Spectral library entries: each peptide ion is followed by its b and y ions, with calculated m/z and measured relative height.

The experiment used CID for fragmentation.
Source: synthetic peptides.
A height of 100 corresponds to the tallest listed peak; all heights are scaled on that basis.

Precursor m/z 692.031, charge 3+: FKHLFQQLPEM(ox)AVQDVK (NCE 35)
207.1184 (1) = b3^2
245.1370 (1) = y4^2
246.1812 (14) = y2
263.6605 (1) = b4^2
276.1707 (7) = b2
294.6712 (1) = y5^2
330.1898 (1) = y6^2
337.1947 (1) = b5^2
361.2082 (4) = y3
401.2239 (1) = b6^2
413.2296 (1) = b3
465.2532 (7) = b7^2
468.2288 (1) = y8^2
489.2667 (6) = y4
516.7551 (67) = y9^2
521.7953 (59) = b8^2
526.3137 (11) = b4
570.3217 (4) = b9^2
573.2972 (16) = y10^2
588.3351 (7) = y5
634.8430 (9) = b10^2
637.3265 (5) = y11^2
659.3723 (14) = y6
673.3820 (15) = b5
701.3558 (1) = y12^2
708.3607 (5) = b11^2
743.8792 (14) = b12^2
774.8900 (11) = y13^2
793.4134 (15) = b13^2
801.4406 (9) = b6
806.4077 (12) = y7
831.4320 (2) = y14^2
857.4427 (11) = b14^2
899.9614 (36) = y15^2
914.9562 (91) = b15^2
929.4992 (9) = b7
935.4503 (5) = y8
964.4904 (28) = b16^2
1032.5031 (100) = y9
1042.5833 (46) = b8
1139.6360 (1) = b9
1145.5870 (4) = y10
1268.6786 (1) = b10
1273.6456 (1) = y11
1415.7140 (1) = b11
1548.7727 (1) = y13
1585.8196 (1) = b13

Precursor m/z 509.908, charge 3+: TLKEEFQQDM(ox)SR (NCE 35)
172.1206 (1) = b3^2
175.1190 (1) = y1
215.1390 (16) = b2
236.6419 (1) = b4^2
262.1510 (5) = y2
262.6103 (5) = y4^2
301.1632 (1) = b5^2
326.6396 (8) = y5^2
343.2340 (2) = b3
374.6974 (6) = b6^2
390.6689 (10) = y6^2
409.1864 (8) = y3
438.7267 (25) = b7^2
464.2031 (8) = y7^2
472.2766 (2) = b4
502.7560 (9) = b8^2
524.2133 (32) = y4
560.2695 (6) = b9^2
593.2457 (3) = y9^2
601.3192 (8) = b5
633.7872 (2) = b10^2
652.2719 (54) = y5
657.2932 (100) = y10^2
677.3032 (1) = b11^2
713.8352 (4) = y11^2
748.3876 (15) = b6
780.3305 (4) = y6
876.4462 (7) = b7
927.3989 (1) = y7
1004.5048 (1) = b8
1056.4415 (1) = y8
1119.5317 (1) = b9
1185.4841 (1) = y9

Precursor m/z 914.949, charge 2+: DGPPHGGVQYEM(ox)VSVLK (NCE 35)
260.1969 (1) = y2
270.1085 (1) = b3
359.1694 (1) = b8^2
359.2653 (1) = y3
367.1612 (1) = b4
423.1987 (1) = b9^2
446.2973 (3) = y4
504.2201 (4) = b5
545.3657 (1) = y5
556.7864 (1) = y9^2
561.2416 (2) = b6
569.2516 (1) = b11^2
606.3207 (1) = y10^2
618.2631 (1) = b7
642.7693 (1) = b12^2
663.3421 (1) = y12^2
692.3035 (3) = b13^2
692.4011 (3) = y6
717.3315 (4) = b8
731.8716 (2) = y13^2
735.8195 (1) = b14^2
780.3979 (4) = y14^2
785.3538 (2) = b15^2
821.4437 (2) = y7
828.9243 (22) = y15^2
841.8958 (7) = b16^2
845.3900 (3) = b9
857.4351 (100) = y16^2
984.5070 (2) = y8
1008.4534 (2) = b10
1112.5657 (4) = y9
1137.4960 (3) = b11
1211.6340 (2) = y10
1268.6555 (4) = y11
1284.5314 (1) = b12
1325.6770 (10) = y12
1383.5997 (2) = b13
1462.7358 (2) = y13
1470.6318 (1) = b14
1559.7887 (3) = y14
1569.7002 (2) = b15
1682.7843 (1) = b16

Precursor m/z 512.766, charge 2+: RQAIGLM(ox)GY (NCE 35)
182.0812 (64) = y1
235.1477 (1) = b4^2
239.1026 (54) = y2
285.1670 (8) = b2
320.2005 (1) = b6^2
356.2041 (23) = b3
386.1380 (57) = y3
393.7182 (26) = b7^2
422.2289 (60) = b8^2
469.2881 (97) = b4
499.2221 (7) = y4
526.3096 (8) = b5
556.2436 (63) = y5
639.3937 (63) = b6
669.3276 (18) = y6
740.3647 (10) = y7
786.4291 (100) = b7
843.4506 (85) = b8
868.4233 (1) = y8

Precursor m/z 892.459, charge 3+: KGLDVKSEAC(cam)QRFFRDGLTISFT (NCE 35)
257.1552 (1) = b5^2
267.1339 (1) = y2
299.2078 (2) = b3
321.2027 (1) = b6^2
354.1660 (1) = y3
414.2347 (12) = b4
429.2400 (1) = b8^2
467.2500 (1) = y4
505.2693 (1) = y9^2
513.3031 (8) = b5
568.2977 (1) = y5
641.3981 (7) = b6
652.3377 (1) = y11^2
686.8537 (4) = b12^2
728.4301 (4) = b7
730.3882 (3) = y12^2
738.4033 (5) = y7
760.3879 (7) = b13^2
794.4175 (7) = y13^2
853.4302 (49) = y8
857.4727 (13) = b8
874.4329 (33) = y14^2
909.9514 (40) = y15^2
911.9727 (5) = b15^2
928.5098 (3) = b9
969.4861 (78) = b16^2
974.4727 (12) = y16^2
1009.5313 (8) = y9
1017.9887 (68) = y17^2
1054.5389 (6) = b18^2
1082.0363 (92) = y18^2
1088.5405 (5) = b10
1105.0627 (4) = b19^2
1131.5704 (100) = y19^2
1156.5997 (5) = y10
1161.6047 (11) = b20^2
1189.0839 (43) = y20^2
1205.1208 (6) = b21^2
1216.5990 (3) = b11
1245.6260 (13) = y21^2
1274.1366 (60) = y22^2
1278.6550 (9) = b22^2
1303.6681 (3) = y11
1372.7002 (1) = b12
1459.7692 (1) = y12
1519.7686 (1) = b13
1587.8278 (1) = y13
1666.8370 (1) = b14
1818.8955 (1) = y15
1822.9381 (1) = b15
1937.9651 (1) = b16
1947.9381 (1) = y16

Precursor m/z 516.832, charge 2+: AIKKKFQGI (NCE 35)
185.1284 (4) = b2
189.1234 (2) = y2
285.2103 (1) = b5^2
313.2234 (3) = b3
317.1819 (2) = y3
360.7238 (1) = y6^2
422.7738 (25) = b7^2
424.7713 (100) = y7^2
441.3184 (6) = b4
451.2845 (12) = b8^2
464.2504 (5) = y4
481.3133 (17) = y8^2
569.4133 (7) = b5
592.3453 (26) = y5
716.4818 (5) = b6
720.4403 (54) = y6
844.5403 (2) = b7
848.5353 (32) = y7
901.5618 (1) = b8
961.6193 (1) = y8

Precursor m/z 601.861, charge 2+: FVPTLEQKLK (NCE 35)
247.1441 (3) = b2
260.1969 (1) = y2
323.2001 (1) = y5^2
344.1969 (1) = b3
379.7422 (1) = y6^2
388.2918 (1) = y3
430.2660 (1) = y7^2
445.2445 (1) = b4
472.2660 (1) = b8^2
478.7924 (100) = y8^2
516.3504 (1) = y4
528.3266 (1) = y9^2
528.8080 (1) = b9^2
558.3286 (1) = b5
645.3930 (2) = y5
687.3712 (1) = b6
758.4771 (2) = y6
815.4298 (1) = b7
859.5247 (1) = y7
943.5247 (1) = b8
956.5775 (19) = y8
1055.6459 (1) = y9
1056.6088 (1) = b9

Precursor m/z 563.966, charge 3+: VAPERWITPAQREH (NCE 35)
171.1128 (3) = b2
221.1139 (1) = y3^2
268.1656 (1) = b3
277.1583 (1) = b5^2
285.1194 (1) = y2
285.1432 (1) = y4^2
320.6617 (1) = y5^2
369.1881 (33) = y6^2
370.1979 (16) = b6^2
397.2082 (1) = b4
419.7119 (14) = y7^2
426.7400 (6) = b7^2
441.2205 (3) = y3
476.2540 (4) = y8^2
477.2638 (9) = b8^2
525.7902 (1) = b9^2
553.3093 (1) = b5
569.2791 (4) = y4
569.2936 (4) = y9^2
625.3380 (1) = b11^2
640.3162 (4) = y5
647.3442 (3) = y10^2
703.3886 (1) = b12^2
711.8655 (4) = y11^2
737.3689 (37) = y6
739.3886 (5) = b6
760.3918 (100) = y12^2
767.9099 (11) = b13^2
795.9104 (5) = y13^2
838.4166 (8) = y7
852.4727 (5) = b7
951.5007 (1) = y8
953.5203 (12) = b8
1121.6102 (1) = b10
1137.5800 (1) = y9

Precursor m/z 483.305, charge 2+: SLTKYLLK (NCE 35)
147.1128 (7) = y1
201.1234 (16) = b2
260.1969 (7) = y2
297.1683 (1) = b5^2
302.1711 (5) = b3
332.7232 (1) = y5^2
353.7103 (1) = b6^2
373.2809 (4) = y3
383.2471 (46) = y6^2
430.2660 (3) = b4
439.7891 (13) = y7^2
536.3442 (26) = y4
593.3293 (4) = b5
664.4392 (20) = y5
706.4134 (13) = b6
765.4869 (100) = y6
819.4974 (29) = b7
878.5710 (1) = y7

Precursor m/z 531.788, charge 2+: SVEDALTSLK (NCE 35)
187.1077 (18) = b2
260.1969 (1) = y2
281.1840 (1) = y5^2
316.1503 (4) = b3
347.2289 (9) = y3
374.2160 (1) = y7^2
431.1772 (3) = b4
438.7373 (7) = y8^2
448.2766 (14) = y4
488.2715 (3) = y9^2
502.2144 (5) = b5
561.3607 (8) = y5
615.2985 (7) = b6
632.3978 (6) = y6
716.3461 (5) = b7
747.4247 (18) = y7
803.3781 (1) = b8
876.4673 (100) = y8
916.4622 (1) = b9
975.5357 (1) = y9

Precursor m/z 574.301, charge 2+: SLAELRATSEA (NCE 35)
201.1234 (26) = b2
219.0975 (8) = y2
272.1605 (8) = b3
306.1296 (31) = y3
335.6978 (1) = b6^2
371.2163 (3) = b7^2
374.2034 (1) = y7^2
401.2031 (11) = b4
407.1772 (8) = y4
421.7402 (6) = b8^2
438.7247 (1) = y8^2
465.2562 (9) = b9^2
474.2433 (16) = y9^2
478.2144 (13) = y5
514.2871 (10) = b5
529.7775 (58) = b10^2
634.3155 (29) = y6
670.3882 (22) = b6
741.4254 (18) = b7
747.3995 (28) = y7
842.4730 (100) = b8
876.4421 (18) = y8
929.5051 (36) = b9
947.4792 (55) = y9
1058.5476 (2) = b10
1060.5634 (1) = y10

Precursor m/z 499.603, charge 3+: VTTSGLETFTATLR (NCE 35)
144.6051 (1) = y2^2
175.1190 (4) = y1
195.1290 (1) = y3^2
201.1234 (5) = b2
230.6475 (4) = y4^2
281.1714 (29) = y5^2
288.2030 (14) = y2
302.1711 (1) = b3
354.7056 (15) = y6^2
389.2031 (42) = b4
389.2507 (42) = y3
405.2294 (11) = y7^2
446.2245 (10) = b5
460.2878 (100) = y4
469.7507 (13) = y8^2
526.2928 (2) = y9^2
554.8035 (10) = y10^2
559.3086 (7) = b6
561.3355 (91) = y5
598.3195 (6) = y11^2
648.8433 (9) = y12^2
688.3512 (4) = b7
699.3672 (5) = y13^2
708.4039 (7) = y6
789.3989 (4) = b8
809.4516 (4) = y7
936.4673 (4) = b9
938.4942 (1) = y8
1037.5150 (1) = b10
1051.5782 (1) = y9
1108.5521 (1) = b11
1108.5997 (1) = y10
1209.5997 (1) = b12

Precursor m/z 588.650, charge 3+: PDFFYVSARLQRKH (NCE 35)
213.0870 (10) = b2
284.1717 (1) = y2
341.2114 (1) = y5^2
360.1554 (8) = b3
419.2619 (1) = y6^2
440.2728 (1) = y3
454.7805 (3) = y7^2
498.2965 (7) = y8^2
507.2238 (3) = b4
542.2665 (1) = b9^2
547.8307 (13) = y9^2
568.3314 (3) = y4
598.8086 (1) = b10^2
629.3624 (29) = y10^2
662.8379 (1) = b11^2
670.2871 (3) = b5
681.4155 (1) = y5
702.8966 (26) = y11^2
740.8884 (1) = b12^2
769.3555 (1) = b6
776.4308 (100) = y12^2
804.9359 (24) = b13^2
833.9443 (48) = y13^2
837.5166 (1) = y6
856.3876 (1) = b7
908.5537 (1) = y7
927.4247 (1) = b8
1083.5258 (1) = b9
1257.7174 (1) = y10
1324.6685 (1) = b11